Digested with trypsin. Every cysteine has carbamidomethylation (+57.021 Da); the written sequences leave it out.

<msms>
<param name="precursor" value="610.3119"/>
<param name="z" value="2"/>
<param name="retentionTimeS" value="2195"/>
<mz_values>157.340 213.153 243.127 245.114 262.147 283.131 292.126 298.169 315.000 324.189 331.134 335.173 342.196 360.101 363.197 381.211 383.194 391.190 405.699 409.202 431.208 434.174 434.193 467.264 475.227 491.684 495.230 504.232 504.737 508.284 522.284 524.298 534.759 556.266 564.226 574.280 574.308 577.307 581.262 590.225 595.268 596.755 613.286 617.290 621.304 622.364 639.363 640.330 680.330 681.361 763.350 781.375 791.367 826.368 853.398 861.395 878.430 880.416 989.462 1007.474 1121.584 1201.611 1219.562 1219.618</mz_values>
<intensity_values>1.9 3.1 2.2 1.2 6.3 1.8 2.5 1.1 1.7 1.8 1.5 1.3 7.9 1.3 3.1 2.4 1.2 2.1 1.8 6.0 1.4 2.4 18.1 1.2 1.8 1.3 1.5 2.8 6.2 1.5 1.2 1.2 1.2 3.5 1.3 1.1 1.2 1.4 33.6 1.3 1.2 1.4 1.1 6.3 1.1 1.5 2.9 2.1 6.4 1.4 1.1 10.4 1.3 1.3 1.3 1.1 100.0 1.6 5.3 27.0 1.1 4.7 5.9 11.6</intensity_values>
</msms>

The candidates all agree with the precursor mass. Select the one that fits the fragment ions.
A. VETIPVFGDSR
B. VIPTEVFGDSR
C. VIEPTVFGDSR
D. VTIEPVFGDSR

The answer is VIEPTVFGDSR, option C.

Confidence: 0.99
Explained peaks:
ion	m/z
b2	213.153
y2	262.147
b3-H2O	324.189
b3	342.196
y7²⁺	391.190
y8-NH3²⁺	431.208
y4	434.193
y9-H2O²⁺	495.230
y9²⁺	504.232
b5-H2O	522.284
y5-NH3	564.226
y5	581.262
int PTVFGD	617.290
b6	639.363
y6	680.330
y7	781.375
y8-NH3	861.395
y8	878.430
y9-H2O	989.462
y9	1007.474
prec	1219.618